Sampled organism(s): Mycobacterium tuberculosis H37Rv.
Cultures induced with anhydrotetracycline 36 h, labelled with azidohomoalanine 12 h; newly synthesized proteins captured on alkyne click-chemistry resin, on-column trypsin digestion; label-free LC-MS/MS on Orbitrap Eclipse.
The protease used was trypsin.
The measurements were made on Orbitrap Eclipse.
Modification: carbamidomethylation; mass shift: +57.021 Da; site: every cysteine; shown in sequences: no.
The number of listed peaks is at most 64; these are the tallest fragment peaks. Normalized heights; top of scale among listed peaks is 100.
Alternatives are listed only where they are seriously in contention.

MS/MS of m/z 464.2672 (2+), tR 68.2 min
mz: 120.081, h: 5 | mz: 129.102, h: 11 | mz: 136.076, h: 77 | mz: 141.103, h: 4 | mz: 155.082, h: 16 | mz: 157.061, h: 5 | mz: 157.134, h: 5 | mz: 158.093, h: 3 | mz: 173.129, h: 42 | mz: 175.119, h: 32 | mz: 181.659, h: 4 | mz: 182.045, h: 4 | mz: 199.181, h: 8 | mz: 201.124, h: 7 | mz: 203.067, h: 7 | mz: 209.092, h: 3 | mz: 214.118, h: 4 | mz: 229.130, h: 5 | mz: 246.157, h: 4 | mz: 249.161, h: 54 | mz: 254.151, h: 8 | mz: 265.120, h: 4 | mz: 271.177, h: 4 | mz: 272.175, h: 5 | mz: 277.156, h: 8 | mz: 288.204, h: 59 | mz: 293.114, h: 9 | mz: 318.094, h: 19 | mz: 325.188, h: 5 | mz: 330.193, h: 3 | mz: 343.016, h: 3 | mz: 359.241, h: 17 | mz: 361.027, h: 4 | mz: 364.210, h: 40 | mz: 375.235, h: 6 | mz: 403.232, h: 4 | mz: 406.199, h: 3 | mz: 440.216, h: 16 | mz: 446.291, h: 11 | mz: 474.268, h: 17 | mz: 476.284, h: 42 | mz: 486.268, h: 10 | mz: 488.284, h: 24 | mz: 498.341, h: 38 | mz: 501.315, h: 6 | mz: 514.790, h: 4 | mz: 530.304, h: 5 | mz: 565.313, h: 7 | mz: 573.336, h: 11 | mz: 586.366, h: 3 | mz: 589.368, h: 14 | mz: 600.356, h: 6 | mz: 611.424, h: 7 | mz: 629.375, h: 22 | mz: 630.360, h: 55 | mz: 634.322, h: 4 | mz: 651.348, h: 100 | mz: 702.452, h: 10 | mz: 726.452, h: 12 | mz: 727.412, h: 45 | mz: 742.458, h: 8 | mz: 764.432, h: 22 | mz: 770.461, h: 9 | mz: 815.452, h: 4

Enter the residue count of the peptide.
Length: 9 residues.

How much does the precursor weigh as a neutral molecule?
Neutral mass: 926.520 Da; formula: (m/z − 1.00728) × 2.

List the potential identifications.
SLPGVADLR
Confidence: almost certain

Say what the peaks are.
175.119: y1, 288.204: y2, 403.232: y3, 474.268: y4, 573.336: y5, 630.360: y6, 727.412: y7, 364.210: y7^2+, 201.124: b2, 158.093: y1-NH3, 271.177: y2-NH3, 173.129: a2, 254.151: int. PGV, 325.188: int. PGVA, 440.216: int. PGVAD
Likely interfering peptide: YLYEIAR [z=2] - 246.157: y2, 277.156: b2, 359.241: y3, 488.284: y4, 651.348: y5, 764.432: y6